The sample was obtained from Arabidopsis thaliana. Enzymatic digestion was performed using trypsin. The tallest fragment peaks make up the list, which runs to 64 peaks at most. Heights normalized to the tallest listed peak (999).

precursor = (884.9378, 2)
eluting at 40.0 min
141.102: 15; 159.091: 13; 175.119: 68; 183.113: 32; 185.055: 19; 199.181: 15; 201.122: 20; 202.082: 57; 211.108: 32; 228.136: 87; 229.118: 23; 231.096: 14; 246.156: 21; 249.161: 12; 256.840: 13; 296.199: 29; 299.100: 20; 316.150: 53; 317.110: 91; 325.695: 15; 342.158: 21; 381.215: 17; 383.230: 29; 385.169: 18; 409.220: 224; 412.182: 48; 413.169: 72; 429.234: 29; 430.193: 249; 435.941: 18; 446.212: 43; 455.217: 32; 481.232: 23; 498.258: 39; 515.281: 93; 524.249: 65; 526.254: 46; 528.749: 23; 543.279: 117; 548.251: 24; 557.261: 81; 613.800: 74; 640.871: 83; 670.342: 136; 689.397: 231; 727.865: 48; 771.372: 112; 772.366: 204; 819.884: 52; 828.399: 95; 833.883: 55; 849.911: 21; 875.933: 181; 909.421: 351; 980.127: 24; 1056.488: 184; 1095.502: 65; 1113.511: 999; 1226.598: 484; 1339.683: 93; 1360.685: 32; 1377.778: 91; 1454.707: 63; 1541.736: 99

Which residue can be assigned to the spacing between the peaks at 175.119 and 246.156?
A gap of 71.037 fits alanine (A), residue mass 71.037.

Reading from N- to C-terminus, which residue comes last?
Arginine, written R.

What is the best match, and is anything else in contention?
LNSDLIGFHTFDYAR
Probability: 0.99

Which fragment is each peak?
y9 1113.511, y10 1226.598, y7 909.421, b4 430.193, y3 409.220, y6 772.366, y8 1056.488, parent-H2O^2 875.933, y11^2 670.342, b5 543.279, y13^2 771.372, y13 1541.736, y14^2 828.399, y11 1339.683, a5 515.281, internal-NSD 317.110, b2 228.136, y9^2 557.261, y10^2 613.800, b4-NH3 413.169, y1 175.119, y9-H2O 1095.502, y4 524.249, y12 1454.707, internal-NS 202.082, internal-SDL 316.150, y14-NH3^2 819.884, y12^2 727.865, b4-H2O 412.182, b5-NH3 526.254, y7-H2O^2 446.212, b2-NH3 211.108, y7^2 455.217, internal-SDLI 429.234, y9-H2O^2 548.251, y8^2 528.749, internal-DL 229.118, internal-GFH 342.158, y2 246.156, internal-DL-CO 201.122, internal-NSD-H2O 299.100

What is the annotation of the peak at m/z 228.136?
m/z 228.136 corresponds to b2, i.e. the first 2 residues (LN), charge 1+.

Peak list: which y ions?
y1, y2, y3, y4, y6, y7, y8, y9, y10, y11, y12, y13 and y14.

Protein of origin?
Alpha,alpha-trehalose-phosphate synthase [UDP-forming] 6 (TPS6, Q94AH8), residues 261 to 275; it is shared, with other genes numbering 3.

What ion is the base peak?
What appears at m/z 1113.511 is y9, namely the last 9 residues (GFHTFDYAR), charge 1+.